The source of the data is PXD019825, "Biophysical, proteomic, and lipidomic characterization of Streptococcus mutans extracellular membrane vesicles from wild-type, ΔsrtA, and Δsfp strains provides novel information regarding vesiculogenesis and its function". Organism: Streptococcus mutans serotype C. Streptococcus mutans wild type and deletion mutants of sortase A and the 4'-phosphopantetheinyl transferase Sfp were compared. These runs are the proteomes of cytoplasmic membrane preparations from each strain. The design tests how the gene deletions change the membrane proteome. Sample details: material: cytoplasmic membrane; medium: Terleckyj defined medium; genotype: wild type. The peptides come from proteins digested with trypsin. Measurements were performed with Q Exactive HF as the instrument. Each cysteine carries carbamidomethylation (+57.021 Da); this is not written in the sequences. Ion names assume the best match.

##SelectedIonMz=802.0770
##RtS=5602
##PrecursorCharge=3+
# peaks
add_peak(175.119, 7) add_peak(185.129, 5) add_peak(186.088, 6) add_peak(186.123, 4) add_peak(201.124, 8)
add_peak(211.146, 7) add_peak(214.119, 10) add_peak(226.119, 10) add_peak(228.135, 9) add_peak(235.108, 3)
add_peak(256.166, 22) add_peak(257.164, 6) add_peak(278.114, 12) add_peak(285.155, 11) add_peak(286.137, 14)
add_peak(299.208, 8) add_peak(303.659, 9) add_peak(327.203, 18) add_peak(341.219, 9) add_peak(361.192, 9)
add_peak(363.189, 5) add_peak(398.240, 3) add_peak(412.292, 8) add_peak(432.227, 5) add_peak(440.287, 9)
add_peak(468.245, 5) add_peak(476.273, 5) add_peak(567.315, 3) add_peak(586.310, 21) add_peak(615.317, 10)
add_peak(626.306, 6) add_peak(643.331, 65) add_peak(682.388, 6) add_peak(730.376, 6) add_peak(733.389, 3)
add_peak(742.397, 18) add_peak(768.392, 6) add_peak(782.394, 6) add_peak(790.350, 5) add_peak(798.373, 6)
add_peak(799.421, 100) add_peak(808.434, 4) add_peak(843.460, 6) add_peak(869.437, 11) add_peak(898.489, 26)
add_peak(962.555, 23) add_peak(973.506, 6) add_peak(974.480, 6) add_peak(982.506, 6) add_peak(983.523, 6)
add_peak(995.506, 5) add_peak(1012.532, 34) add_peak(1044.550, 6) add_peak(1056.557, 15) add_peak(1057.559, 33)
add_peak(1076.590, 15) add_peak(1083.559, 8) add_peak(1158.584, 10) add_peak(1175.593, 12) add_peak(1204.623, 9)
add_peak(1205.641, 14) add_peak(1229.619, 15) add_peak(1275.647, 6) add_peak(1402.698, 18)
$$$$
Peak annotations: y1 +R (175.119), y4 +PQW (586.310), y5 +G (643.331), y6 +V (742.397), y7 +G (799.421), y8 +V (898.489), y9 +N (1012.532), y10 +Y (1175.593), b3 +VGV (256.166), b4 +A (327.203), b5 +I (440.287), b7 +NQ (682.388), b10 +GSF (973.506), b11 +A (1044.550), b12 +N (1158.584), b13 +A (1229.619), y5-NH3 (626.306), y6-NH3^2 (363.189), y7-NH3 (782.394), y9-NH3 (995.506), b9-H2O (808.434), a4 (299.208), a5 (412.292), internal AI (185.129), internal QG (186.088), internal NV-CO (186.123), internal NV (214.119), internal PQ (226.119), internal IN (228.135), internal SF (235.108), internal YN (278.114), internal GVAI (341.219), internal VAIN (398.240)
Best hit: VGVAINQGSFANAYNVGVGPQWR [99%]
Molecular formula: C108H162N32O31
Monoisotopic mass: 2403.2084 Da
Mass error: +0.3 ppm
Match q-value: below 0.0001
Neutral mass: 2403.209 Da